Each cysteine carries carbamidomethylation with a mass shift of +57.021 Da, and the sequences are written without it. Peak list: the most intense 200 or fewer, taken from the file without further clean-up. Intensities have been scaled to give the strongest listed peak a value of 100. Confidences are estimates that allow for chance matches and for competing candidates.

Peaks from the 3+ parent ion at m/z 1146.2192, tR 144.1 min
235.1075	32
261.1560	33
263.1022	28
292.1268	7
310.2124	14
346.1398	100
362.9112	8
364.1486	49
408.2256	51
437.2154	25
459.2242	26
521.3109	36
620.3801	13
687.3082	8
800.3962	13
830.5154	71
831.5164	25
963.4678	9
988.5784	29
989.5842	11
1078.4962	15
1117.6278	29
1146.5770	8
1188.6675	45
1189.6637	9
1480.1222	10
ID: DFTLPGGPQSYIYDASMNYQAEGTPLVIFGGK
How sure: very likely
Molecular formula: C157H230N36O49S; Monoisotopic mass: 3435.6333 Da; Intensity explained: 89%; Bond coverage: 10 of 31; Neutral mass: 3435.636 Da; Stretches of unproven order: D1-F2, L4-Q20, G23-T24, P25-L26, G30-K32
Labelled peaks:
- 235.1075: a2
- 261.1560: y3
- 263.1022: b2
- 310.2124: int. PLV
- 346.1398: b3-18
- 364.1486: b3
- 408.2256: y4
- 437.2154: int. PGGPQ
- 459.2242: b4-18
- 521.3109: y5
- 620.3801: y6
- 830.5154: y8
- 831.5164: y8+i
- 988.5784: y10
- 989.5842: y10+i
- 1117.6278: y11
- 1188.6675: y12
- 1189.6637: y12+i

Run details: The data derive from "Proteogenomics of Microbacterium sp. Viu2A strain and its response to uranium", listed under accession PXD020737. Species sampled: Microbacterium sp. Peptides were generated by digestion with trypsin. The instrument used was Q Exactive HF.